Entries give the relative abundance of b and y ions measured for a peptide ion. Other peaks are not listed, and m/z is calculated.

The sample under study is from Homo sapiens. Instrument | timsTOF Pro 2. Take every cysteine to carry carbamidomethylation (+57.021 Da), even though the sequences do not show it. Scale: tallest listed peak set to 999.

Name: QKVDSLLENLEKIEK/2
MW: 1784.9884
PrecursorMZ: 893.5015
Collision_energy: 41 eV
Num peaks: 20
276.155 767 y2
356.229 304 b3
389.239 637 y3
471.256 709 b4
517.334 637 y4
646.377 420 y5
671.372 159 b6
759.461 145 y6
873.504 405 y7
913.499 348 b8
1002.547 304 y8
1027.542 145 b9
1115.631 159 y9
1228.715 999 y10
1269.668 145 b11
1315.747 145 y11
1397.763 376 b12
1430.774 333 y12
1510.848 796 b13
1529.842 174 y13

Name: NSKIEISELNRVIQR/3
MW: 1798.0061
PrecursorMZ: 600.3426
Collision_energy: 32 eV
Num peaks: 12
416.262 141 y3
449.783 92 y7++
515.330 246 y4
557.820 92 y9++
572.304 180 b5
614.362 269 y10++
678.883 999 y11++
685.388 145 b6
735.425 854 y12++
799.473 172 y13++
842.989 246 y14++
898.558 92 y7

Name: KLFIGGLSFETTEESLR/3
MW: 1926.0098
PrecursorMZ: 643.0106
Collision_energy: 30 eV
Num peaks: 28
242.186 92 b2
288.203 215 y2
367.688 96 y6++
375.235 310 y3
389.255 402 b3
408.753 123 b8++
418.211 88 y7++
482.287 100 b9++
502.339 482 b4
504.278 999 y4
546.808 175 b10++
559.360 52 b5
597.332 44 b11++
599.783 191 y10++
616.382 434 b6
633.320 541 y5
729.466 195 b7
734.368 680 y6
816.498 943 b8
820.414 231 b15++
835.416 430 y7
963.566 151 b9
964.458 299 y8
1092.609 151 b10
1111.527 247 y9
1193.656 175 b11
1198.559 103 y10
1294.704 139 b12

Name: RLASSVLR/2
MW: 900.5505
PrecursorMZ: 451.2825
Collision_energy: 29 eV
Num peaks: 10
288.203 325 y2
387.271 54 y3
428.262 537 b4
474.303 167 y4
515.294 497 b5
561.336 399 y5
614.362 709 b6
632.373 999 y6
727.446 212 b7
745.457 300 y7

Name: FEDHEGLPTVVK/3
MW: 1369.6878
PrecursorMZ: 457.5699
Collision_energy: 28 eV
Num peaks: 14
246.181 384 y2
345.250 205 y3
446.297 437 y4
490.282 384 y9++
529.204 312 b4
543.350 999 y5
563.264 232 b10++
612.317 392 y11++
656.434 794 y6
658.247 205 b5
713.456 285 y7
715.268 89 b6
828.352 205 b7
842.498 357 y8

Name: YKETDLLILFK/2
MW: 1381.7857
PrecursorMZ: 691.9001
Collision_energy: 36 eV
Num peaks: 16
292.166 928 b2
294.181 447 y2
407.265 811 y3
421.208 411 b3
520.349 294 y4
522.256 999 b4
633.433 353 y5
746.517 470 y6
750.367 118 b6
861.544 294 y7
863.451 306 b7
962.592 635 y8
976.535 400 b8
1089.619 458 b9
1091.635 435 y9
1219.730 129 y10